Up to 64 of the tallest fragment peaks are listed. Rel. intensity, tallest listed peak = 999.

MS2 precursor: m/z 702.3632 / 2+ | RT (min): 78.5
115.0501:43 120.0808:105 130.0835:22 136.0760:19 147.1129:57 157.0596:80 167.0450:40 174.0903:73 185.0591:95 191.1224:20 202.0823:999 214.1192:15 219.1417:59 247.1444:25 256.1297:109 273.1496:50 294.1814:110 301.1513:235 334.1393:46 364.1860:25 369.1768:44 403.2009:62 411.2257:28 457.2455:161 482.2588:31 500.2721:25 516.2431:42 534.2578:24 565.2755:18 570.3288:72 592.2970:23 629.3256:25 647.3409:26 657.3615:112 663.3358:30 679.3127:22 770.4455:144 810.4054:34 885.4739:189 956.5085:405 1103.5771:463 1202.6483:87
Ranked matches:
1. SNVFADLSLYFK 99%
Theoretical neutral mass: 1402.7133 Da
Cleavages seen: 10 of 11
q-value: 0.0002
Observed mass: 1402.712 Da
Fragment assignments:
F immonium: 120.0808
Y immonium: 136.0760
y1: 147.1129
a2: 174.0903
b2: 202.0823
internal NV: 214.1192
internal VF: 247.1444
y2: 294.1814
b3: 301.1513
internal FAD: 334.1393
internal SLY: 364.1860
y3: 457.2455
y4: 570.3288
y5: 657.3615
y6: 770.4455
y7: 885.4739
y8: 956.5085
y9: 1103.5771
y10: 1202.6483

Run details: Digestion enzyme: trypsin.